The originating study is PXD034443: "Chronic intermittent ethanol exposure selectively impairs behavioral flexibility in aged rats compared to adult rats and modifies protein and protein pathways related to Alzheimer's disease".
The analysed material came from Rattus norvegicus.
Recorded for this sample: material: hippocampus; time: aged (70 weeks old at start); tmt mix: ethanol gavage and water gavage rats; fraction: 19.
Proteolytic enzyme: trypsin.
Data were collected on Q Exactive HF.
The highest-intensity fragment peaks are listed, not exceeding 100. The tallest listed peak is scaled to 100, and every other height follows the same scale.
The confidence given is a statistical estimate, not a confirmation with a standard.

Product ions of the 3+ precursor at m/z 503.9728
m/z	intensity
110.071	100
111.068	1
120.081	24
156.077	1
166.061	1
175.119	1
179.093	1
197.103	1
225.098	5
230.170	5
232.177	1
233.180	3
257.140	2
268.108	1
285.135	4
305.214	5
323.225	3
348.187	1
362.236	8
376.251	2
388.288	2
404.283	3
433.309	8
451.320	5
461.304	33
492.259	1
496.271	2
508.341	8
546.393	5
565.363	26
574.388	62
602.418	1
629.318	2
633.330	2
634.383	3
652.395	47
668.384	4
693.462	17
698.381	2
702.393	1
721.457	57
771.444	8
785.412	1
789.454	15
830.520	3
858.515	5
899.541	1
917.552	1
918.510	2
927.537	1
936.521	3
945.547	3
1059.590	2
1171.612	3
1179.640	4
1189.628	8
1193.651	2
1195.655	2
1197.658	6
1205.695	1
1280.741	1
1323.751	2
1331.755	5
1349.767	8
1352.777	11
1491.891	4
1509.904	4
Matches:
* [+304.2071]-GVLFHSGGK[+304.2071], 99%
PTMs: a TMTpro tag on the N-terminus and a TMTpro tag on K9
Molecular formula: C57[13C]14H114N14[15N]4O17
Calculated mass: 1508.8960 Da
Share of listed intensity explained: 82%
Backbone bonds with an ion: 8 of 8
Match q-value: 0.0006
From protein: Platelet-activating factor acetylhydrolase IB subunit alpha (Pafah1b1, P63004)
Location: 343-351
Organism: Rattus norvegicus
Measured neutral mass: 1508.897 Da
What each peak is: 110.071 (Imm-H); 120.081 (Imm-F); 197.103 (internal HS-28); 225.098 (internal HS); 257.140 (internal FH-28); 285.135 (internal FH); 305.214 (tag ion); 362.236 (b1); 433.309 (a2); 451.320 (y1); 461.304 (b2); 508.341 (y2); 546.393 (a3); 565.363 (y3); 574.388 (b3); 634.383 (y4-18); 652.395 (y4); 693.462 (a4); 721.457 (b4); 771.444 (y5-18); 789.454 (y5); 830.520 (a5); 858.515 (b5); 917.552 (a6); 918.510 (y6-18); 927.537 (b6-18); 936.521 (y6); 945.547 (b6); 1059.590 (b8); 1509.904 (prec)